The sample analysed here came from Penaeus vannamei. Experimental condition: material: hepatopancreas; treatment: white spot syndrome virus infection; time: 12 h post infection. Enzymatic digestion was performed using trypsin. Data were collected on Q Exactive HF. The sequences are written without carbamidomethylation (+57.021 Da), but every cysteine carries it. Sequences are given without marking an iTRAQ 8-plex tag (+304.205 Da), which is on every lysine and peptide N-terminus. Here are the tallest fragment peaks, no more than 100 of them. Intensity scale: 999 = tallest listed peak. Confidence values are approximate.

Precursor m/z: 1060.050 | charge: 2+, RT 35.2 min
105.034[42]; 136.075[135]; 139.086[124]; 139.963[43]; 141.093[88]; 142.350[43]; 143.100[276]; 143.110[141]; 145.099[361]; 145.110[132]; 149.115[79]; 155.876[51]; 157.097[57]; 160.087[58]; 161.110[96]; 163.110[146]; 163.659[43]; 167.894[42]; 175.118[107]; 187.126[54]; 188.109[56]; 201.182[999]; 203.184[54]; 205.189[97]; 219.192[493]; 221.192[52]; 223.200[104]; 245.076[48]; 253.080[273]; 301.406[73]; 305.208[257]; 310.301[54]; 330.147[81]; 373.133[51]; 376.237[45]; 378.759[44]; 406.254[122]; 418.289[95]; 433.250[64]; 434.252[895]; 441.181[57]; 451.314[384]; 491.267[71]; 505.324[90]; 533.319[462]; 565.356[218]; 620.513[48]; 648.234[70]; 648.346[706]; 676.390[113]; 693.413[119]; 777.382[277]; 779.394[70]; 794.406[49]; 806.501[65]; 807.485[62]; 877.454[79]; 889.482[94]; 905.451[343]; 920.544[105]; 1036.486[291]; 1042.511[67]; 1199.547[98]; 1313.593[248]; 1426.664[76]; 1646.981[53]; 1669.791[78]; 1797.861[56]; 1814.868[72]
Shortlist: {"EVDEQMYNIQNK": "secure"}
Theoretical neutral mass: 2118.0877 Da
Residues the ladder does not order: none
Interpreted peaks: 136.075 -> Imm-Y, 245.076 -> int(DE), 305.208 -> whole tag, 373.133 -> int(DEQ), 406.254 -> a(1), 434.252 -> b(1), 451.314 -> y(1), 505.324 -> a(2), 533.319 -> b(2), 565.356 -> y(2), 648.346 -> b(3), 676.390 -> y(3)-NH3, 693.413 -> y(3), 777.382 -> b(4), 806.501 -> y(4), 877.454 -> a(5), 905.451 -> b(5), 920.544 -> y(5), 1036.486 -> b(6), 1199.547 -> b(7), 1313.593 -> b(8), 1426.664 -> b(9)